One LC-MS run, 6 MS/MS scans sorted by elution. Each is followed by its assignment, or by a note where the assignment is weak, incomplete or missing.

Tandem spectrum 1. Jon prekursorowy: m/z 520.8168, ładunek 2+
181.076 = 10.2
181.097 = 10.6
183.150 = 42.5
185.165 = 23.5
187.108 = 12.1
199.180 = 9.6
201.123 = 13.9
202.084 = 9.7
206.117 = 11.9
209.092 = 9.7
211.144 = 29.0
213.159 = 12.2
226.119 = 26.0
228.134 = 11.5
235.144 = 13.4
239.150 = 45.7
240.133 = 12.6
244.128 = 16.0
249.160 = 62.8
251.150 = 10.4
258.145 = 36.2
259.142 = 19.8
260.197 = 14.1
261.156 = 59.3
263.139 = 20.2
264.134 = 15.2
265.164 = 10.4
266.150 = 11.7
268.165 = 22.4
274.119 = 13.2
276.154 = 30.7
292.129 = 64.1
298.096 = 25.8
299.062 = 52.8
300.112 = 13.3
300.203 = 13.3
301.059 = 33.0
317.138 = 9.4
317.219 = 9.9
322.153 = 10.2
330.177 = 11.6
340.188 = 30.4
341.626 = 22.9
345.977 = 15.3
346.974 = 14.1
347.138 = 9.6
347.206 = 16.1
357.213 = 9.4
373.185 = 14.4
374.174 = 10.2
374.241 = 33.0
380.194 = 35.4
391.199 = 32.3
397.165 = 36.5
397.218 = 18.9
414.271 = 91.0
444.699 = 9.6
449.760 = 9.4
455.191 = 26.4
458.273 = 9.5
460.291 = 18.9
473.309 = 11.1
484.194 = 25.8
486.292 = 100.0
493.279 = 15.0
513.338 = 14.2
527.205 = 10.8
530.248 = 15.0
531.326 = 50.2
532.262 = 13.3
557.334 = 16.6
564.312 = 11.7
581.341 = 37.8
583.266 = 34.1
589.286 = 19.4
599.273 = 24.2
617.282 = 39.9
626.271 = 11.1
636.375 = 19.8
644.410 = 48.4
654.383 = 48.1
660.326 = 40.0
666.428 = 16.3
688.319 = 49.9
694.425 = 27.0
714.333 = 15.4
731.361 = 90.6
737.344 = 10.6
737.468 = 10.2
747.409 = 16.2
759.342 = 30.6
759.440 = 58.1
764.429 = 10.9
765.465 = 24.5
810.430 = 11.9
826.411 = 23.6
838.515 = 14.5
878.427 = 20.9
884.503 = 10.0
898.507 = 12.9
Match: (+26)-VRDIAIATR
Conf.: 90%
Peaks accounted for: 259.142 = y2-NH3 | 265.164 = b2-NH3 | 330.177 = y3-NH3 | 347.206 = y3 | 380.194 = b3-NH3 | 397.218 = b3 | 449.760 = y8-NH3^2 | 458.273 = y8^2 | 460.291 = y4 | 493.279 = b4-NH3 | 531.326 = y5 | 564.312 = b5-NH3 | 581.341 = b5 | 644.410 = y6 | 666.428 = a6 | 694.425 = b6 | 737.468 = a7 | 759.440 = y7 | 765.465 = b7 | 898.507 = y8-NH3

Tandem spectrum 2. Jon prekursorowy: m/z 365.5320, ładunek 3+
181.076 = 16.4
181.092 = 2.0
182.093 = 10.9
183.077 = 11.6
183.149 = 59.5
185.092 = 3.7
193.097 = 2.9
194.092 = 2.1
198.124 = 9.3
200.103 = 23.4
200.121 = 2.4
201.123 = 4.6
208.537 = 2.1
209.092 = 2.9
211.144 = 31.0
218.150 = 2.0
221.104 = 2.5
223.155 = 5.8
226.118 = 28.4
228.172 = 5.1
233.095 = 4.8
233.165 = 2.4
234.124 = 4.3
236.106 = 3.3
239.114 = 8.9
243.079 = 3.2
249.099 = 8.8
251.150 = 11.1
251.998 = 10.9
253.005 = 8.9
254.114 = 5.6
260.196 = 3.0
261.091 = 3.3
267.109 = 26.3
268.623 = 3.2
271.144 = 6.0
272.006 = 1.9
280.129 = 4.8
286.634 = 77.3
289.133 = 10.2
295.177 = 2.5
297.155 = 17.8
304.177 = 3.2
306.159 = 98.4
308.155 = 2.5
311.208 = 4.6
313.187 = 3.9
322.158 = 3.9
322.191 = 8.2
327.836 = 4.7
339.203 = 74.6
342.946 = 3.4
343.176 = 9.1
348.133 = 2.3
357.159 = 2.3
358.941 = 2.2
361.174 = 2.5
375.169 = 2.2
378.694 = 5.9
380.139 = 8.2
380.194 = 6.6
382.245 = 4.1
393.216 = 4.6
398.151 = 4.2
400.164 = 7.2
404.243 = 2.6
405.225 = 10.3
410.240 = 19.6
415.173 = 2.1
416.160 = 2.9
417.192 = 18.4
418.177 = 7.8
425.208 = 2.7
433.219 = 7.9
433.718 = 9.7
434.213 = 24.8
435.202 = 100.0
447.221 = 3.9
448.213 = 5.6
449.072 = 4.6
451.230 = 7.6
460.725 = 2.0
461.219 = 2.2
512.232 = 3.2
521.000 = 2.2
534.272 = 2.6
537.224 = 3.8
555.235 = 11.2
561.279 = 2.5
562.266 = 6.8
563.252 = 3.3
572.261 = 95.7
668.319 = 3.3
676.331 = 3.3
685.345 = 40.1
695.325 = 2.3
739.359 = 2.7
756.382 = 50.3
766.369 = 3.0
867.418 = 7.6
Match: (+26)-LAQALHEMR
Conf.: 90%
Peaks accounted for: 183.149 = a2 | 200.103 = int(AQ) | 211.144 = b2 | 223.155 = int(LH-CO) | 233.095 = int(EM-CO) | 239.114 = int(HE-CO) | 243.079 = int(EM-H2O) | 249.099 = int(HE-H2O) | 251.150 = int(LH) | 261.091 = int(EM) | 267.109 = int(HE) | 286.634 = y4^2 | 289.133 = y2-NH3 | 306.159 = y2 | 311.208 = a3 | 313.187 = int(QAL) | 339.203 = b3 | 343.176 = y5^2 | 378.694 = y6^2 | 380.139 = int(HEM-H2O) | 380.194 = int(LHE) | 382.245 = a4 | 393.216 = b4-NH3 | 398.151 = int(HEM) | 410.240 = b4 | 417.192 = y3-H2O | 418.177 = y3-NH3 | 433.718 = y7-H2O^2 | 434.213 = y7-NH3^2 | 435.202 = y3 | 451.230 = int(ALHE) | 555.235 = y4-NH3 | 572.261 = y4 | 668.319 = y5-NH3 | 685.345 = y5 | 739.359 = y6-NH3 | 756.382 = y6 | 867.418 = y7-NH3

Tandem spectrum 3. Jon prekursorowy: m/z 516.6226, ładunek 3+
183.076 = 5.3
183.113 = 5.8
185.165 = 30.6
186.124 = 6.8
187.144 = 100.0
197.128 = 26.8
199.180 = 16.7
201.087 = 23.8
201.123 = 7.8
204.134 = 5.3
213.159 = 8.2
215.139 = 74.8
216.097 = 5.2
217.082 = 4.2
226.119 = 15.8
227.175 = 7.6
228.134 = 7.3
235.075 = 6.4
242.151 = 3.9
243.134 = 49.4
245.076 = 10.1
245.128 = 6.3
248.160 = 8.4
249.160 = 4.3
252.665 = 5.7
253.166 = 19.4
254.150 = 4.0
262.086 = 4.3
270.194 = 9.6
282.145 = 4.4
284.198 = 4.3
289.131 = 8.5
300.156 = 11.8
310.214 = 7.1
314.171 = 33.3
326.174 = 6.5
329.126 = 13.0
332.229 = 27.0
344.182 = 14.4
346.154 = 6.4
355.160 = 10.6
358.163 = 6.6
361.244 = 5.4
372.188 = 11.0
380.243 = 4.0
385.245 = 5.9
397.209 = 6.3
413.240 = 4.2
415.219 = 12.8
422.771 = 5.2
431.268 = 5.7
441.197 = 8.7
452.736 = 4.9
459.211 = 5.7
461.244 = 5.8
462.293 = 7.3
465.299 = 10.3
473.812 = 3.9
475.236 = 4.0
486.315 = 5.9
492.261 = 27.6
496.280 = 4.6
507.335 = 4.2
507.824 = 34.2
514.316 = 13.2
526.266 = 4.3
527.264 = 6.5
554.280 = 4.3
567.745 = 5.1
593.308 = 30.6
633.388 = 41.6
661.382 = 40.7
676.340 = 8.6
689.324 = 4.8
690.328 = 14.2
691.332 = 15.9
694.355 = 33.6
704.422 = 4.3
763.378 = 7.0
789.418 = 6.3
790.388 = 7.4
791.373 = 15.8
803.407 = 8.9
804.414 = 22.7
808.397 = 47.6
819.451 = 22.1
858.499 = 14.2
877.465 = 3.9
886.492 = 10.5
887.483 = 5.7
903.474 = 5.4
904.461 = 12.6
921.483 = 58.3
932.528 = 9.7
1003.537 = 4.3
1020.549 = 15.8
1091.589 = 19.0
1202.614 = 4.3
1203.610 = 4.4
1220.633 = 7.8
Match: ITLEAVLNTTC(cam)KK(cam)
Conf.: 40%
Alternatives: ITLEAVLNTTC(cam)K(cam)K (35%)
Positional isomers that this scan does not fully resolve.
Peaks accounted for for the leading candidate: 183.076 = int(EA-H2O) | 185.165 = int(VL-CO) | 186.124 = y1-H2O | 187.144 = a2 | 197.128 = b2-H2O | 201.087 = int(EA) | 204.134 = y1 | 213.159 = int(VL) | 215.139 = b2 | 216.097 = int(NT) | 228.134 = int(LN) | 243.134 = int(LE) | 262.086 = int(TC(cam)) | 282.145 = int(EAV-H2O) | 284.198 = int(AVL) | 289.131 = int(C(cam)K) | 300.156 = int(EAV) | 310.214 = b3-H2O | 314.171 = int(LEA) | 326.174 = int(TLE-H2O) | 332.229 = y2 | 344.182 = int(TLE) | 413.240 = int(LEAV) | 415.219 = int(TLEA) | 452.736 = y7-NH3^2 | 461.244 = y7^2 | 475.236 = y3-NH3 | 492.261 = y3 | 593.308 = y4 | 676.340 = y5-H2O | 694.355 = y5 | 790.388 = y6-H2O | 791.373 = y6-NH3 | 808.397 = y6 | 903.474 = y7-H2O | 904.461 = y7-NH3 | 921.483 = y7 | 1020.549 = y8 | 1091.589 = y9 | 1202.614 = y10-H2O | 1203.610 = y10-NH3 | 1220.633 = y10

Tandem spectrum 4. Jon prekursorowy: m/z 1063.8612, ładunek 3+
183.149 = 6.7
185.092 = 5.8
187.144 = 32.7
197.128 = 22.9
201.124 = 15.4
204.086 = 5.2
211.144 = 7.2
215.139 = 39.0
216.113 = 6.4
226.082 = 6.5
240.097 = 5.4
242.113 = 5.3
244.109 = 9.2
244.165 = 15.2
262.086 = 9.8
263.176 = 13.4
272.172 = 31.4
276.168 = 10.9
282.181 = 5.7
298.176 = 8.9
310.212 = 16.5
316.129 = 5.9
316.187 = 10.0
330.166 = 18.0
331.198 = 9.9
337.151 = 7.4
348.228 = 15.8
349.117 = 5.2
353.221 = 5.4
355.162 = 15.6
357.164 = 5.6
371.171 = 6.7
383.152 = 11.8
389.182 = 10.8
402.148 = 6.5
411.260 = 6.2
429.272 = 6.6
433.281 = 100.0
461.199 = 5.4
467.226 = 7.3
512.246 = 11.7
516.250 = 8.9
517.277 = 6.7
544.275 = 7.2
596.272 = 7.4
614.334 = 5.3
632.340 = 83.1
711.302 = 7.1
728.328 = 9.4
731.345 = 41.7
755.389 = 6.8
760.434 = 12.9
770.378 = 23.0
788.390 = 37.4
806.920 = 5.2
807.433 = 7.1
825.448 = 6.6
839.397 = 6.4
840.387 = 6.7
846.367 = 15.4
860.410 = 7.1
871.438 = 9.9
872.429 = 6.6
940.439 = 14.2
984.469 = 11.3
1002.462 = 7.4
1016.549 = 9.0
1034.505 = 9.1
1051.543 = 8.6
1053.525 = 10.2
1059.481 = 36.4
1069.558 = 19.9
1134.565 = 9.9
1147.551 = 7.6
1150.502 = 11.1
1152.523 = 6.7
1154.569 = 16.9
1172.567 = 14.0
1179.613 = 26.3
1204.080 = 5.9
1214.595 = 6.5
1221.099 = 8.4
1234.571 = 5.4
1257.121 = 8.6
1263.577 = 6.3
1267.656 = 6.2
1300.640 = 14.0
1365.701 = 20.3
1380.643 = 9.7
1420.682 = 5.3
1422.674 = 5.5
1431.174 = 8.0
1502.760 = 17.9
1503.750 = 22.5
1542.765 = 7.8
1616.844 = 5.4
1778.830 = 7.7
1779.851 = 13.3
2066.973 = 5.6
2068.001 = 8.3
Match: ITITC(cam)SASSSISSN(deam)YLHWYQQKPGFSPK at M+1
Conf.: 90%
Peaks accounted for: 187.144 = a2 | 197.128 = b2-H2O | 215.139 = b2 | 244.165 = y2 | 298.176 = int(TIT-H2O) | 310.212 = b3-H2O | 316.187 = int(TIT) | 331.198 = y3 | 349.117 = int(TC(cam)S) | 389.182 = int(PGFS) | 411.260 = b4-H2O | 429.272 = b4 | 517.277 = y5-H2O | 614.334 = y6-H2O | 632.340 = y6 | 760.434 = y7 | 1016.549 = y9 | 1034.505 = y17^2 | 1134.565 = y19^2 | 1179.613 = y10 | 1257.121 = y22^2 | 1300.640 = y23^2 | 1365.701 = y11 | 1380.643 = y24^2 | 1420.682 = b25-H2O^2 | 1422.674 = y25-NH3^2 | 1431.174 = y25^2 | 1502.760 = y12 | 1503.750 = y12 iso1 | 2068.001 = y17

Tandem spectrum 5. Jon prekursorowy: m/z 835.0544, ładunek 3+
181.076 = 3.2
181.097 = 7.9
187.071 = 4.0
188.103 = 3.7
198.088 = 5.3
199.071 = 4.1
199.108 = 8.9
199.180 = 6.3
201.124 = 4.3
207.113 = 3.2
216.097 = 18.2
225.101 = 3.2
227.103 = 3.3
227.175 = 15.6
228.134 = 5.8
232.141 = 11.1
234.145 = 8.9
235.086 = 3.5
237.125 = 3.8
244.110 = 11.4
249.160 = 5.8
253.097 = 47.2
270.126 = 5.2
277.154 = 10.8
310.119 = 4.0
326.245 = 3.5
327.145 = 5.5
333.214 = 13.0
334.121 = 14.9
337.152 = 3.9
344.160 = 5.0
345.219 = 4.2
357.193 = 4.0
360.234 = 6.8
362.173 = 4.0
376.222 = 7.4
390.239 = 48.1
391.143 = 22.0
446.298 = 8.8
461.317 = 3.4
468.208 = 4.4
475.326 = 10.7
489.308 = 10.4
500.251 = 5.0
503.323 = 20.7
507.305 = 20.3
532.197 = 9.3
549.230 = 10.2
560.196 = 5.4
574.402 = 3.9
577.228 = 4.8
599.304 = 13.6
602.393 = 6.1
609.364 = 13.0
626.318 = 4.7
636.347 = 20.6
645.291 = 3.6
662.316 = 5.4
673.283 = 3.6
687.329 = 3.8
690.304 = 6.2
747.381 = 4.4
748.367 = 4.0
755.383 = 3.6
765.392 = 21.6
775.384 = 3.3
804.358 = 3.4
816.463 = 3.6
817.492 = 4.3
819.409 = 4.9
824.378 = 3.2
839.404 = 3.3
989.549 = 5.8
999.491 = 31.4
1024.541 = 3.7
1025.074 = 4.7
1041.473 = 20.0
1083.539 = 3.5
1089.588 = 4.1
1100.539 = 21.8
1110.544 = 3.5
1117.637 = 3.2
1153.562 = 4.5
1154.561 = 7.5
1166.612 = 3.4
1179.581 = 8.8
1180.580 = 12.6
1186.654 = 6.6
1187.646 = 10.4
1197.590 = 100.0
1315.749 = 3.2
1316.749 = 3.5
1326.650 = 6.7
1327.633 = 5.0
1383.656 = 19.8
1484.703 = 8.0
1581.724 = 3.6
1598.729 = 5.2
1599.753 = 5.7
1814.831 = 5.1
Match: none found

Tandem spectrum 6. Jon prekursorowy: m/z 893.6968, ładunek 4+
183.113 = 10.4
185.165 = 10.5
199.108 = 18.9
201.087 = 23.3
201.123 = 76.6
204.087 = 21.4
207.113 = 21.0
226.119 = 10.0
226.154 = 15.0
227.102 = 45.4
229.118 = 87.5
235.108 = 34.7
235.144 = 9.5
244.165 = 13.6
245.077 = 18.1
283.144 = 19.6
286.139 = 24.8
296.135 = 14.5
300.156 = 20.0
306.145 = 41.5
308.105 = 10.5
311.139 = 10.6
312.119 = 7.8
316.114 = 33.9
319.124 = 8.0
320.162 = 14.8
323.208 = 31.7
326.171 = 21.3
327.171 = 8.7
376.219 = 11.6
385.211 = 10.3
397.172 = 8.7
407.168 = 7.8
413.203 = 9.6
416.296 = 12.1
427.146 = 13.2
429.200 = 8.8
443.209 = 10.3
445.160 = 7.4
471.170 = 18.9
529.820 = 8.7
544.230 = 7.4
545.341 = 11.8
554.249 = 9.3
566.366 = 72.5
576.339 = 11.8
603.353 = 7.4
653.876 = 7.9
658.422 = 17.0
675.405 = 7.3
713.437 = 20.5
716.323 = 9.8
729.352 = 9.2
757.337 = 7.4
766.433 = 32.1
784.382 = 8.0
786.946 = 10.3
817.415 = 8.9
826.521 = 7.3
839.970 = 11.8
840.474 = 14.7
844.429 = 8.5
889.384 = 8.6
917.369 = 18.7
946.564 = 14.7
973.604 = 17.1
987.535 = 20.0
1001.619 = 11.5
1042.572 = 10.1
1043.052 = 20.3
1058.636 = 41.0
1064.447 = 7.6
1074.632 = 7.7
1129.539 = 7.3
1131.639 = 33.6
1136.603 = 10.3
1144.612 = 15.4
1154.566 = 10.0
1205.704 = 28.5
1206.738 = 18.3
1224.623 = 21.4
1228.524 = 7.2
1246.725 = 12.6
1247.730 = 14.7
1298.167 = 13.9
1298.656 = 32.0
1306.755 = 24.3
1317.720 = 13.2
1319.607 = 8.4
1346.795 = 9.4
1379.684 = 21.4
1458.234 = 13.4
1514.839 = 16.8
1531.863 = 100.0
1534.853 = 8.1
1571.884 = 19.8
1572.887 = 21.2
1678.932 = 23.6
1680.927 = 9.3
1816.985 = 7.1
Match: VEAEDLGVYYC(cam)FQGSHFPYTFGGGTKLEIKR at M+3
Conf.: 90%
Peaks accounted for: 201.123 = a2 | 229.118 = b2 | 286.139 = int(DLG) | 300.156 = b3 | 306.145 = int(TFG) | 316.114 = int(AED) | 320.162 = int(GVY) | 385.211 = int(DLGV) | 416.296 = y3 | 429.200 = b4 | 445.160 = int(EAED) | 471.170 = int(YC(cam)F) | 529.820 = y10^2 | 544.230 = b5 | 545.341 = y4 | 603.353 = y11^2 | 653.876 = y12^2 | 658.422 = y5 | 1001.619 = y9 | 1058.636 = y10 | 1205.704 = y11 | 1306.755 = y12

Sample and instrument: The protease used was trypsin. Tandem mass spectra were obtained on Q Exactive by means of HCD fragmentation.